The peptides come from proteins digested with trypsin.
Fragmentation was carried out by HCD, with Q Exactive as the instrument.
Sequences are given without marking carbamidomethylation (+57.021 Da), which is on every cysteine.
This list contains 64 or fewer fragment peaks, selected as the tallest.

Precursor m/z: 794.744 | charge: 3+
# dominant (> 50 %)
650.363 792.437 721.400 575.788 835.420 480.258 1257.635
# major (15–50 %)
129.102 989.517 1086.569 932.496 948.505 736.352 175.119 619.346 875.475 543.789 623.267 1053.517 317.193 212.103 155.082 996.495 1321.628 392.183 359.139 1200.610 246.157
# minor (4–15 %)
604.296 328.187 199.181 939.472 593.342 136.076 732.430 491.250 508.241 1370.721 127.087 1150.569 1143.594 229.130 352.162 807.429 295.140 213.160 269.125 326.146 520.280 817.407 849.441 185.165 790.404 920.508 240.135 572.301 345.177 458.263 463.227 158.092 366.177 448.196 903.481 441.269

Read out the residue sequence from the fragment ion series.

For the precursor at m/z 794.744 in charge state 3+, the neutral mass is 2381.210 Da.

y ions read from the C-terminal end; the starting point is water plus a proton (19.018):
y1 175.119: +156.101 = R
y2 246.157: +71.038 = A
y3 317.193: +71.036 = A
y4 480.258: +163.065 = Y
y5 593.342: +113.084 = L/I
y6 650.363: +57.021 = G
y7 721.400: +71.037 = A
y8 792.437: +71.037 = A
y9 939.472: +147.035 = M(+15.99)
y10 996.495: +57.023 = G
y11 1053.517: +57.022 = G
y12 1150.569: +97.052 = P
y? 1321.628: +171.059 = tentatively G + N, order unknown
Taking the last y ion from MH+ leaves 1060.59 = a gap of unknown composition

b series (read from the N-terminus; start 1.007, a proton):
b? 345.177: +344.170 = a gap of unknown composition
b? 508.241: +163.064 = Y
b? 623.267: +115.026 = D
b? 736.352: +113.085 = L/I
b? 835.420: +99.068 = V
b? 948.505: +113.085 = L/I

b 948.505 plus y 1321.628 differs from the neutral mass plus two protons by 113.09 = L/I

Together the steps give [gap 344.170]YDLVLL[gap 171.059]PGGM[Oxidation]AAGLYAAR, with each open stretch written as its mass. I and L are not distinguished.

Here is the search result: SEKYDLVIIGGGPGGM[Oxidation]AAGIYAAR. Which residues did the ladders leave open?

344.170 Da is SEK, whose residues add up to 344.170.
171.059 Da is GGG, whose residues add up to 171.064.
Peptide mass: 2381.205 Da (calculated).

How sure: 99%
Peak assignments: 127.087 is int. GP-CO, 136.076 is imm Y, 155.082 is int. GP, 158.092 is y(1)-NH3, 175.119 is y(1), 185.165 is int. LV-CO, 212.103 is int. GGP, 213.160 is int. LV, 229.130 is y(2)-NH3, 246.157 is y(2), 269.125 is int. GGGP, 317.193 is y(3), 328.187 is int. DLV, 345.177 is b(3), 359.139 is int. PGGM[Oxidation], 392.183 is int. YDL, 441.269 is int. DLVI, 463.227 is y(4)-NH3, 480.258 is y(4), 491.250 is int. YDLV, 508.241 is b(4), 520.280 is int. KYDL, 543.789 is y(12)-CH4SO(2+), 572.301 is y(13)-CH4SO(2+), 575.788 is y(12)(2+), 593.342 is y(5), 604.296 is y(13)(2+), 623.267 is b(5), 650.363 is y(6), 721.400 is y(7), 736.352 is b(6), 792.437 is y(8), 807.429 is a(7), 817.407 is b(7)-H2O, 835.420 is b(7), 875.475 is y(9)-CH4SO, 920.508 is a(8), 932.496 is y(10)-CH4SO, 939.472 is y(9), 948.505 is b(8), 989.517 is y(11)-CH4SO, 996.495 is y(10), 1053.517 is y(11), 1086.569 is y(12)-CH4SO, 1143.594 is y(13)-CH4SO, 1150.569 is y(12), 1200.610 is y(14)-CH4SO, 1257.635 is y(15)-CH4SO, 1321.628 is y(15), 1370.721 is y(16)-CH4SO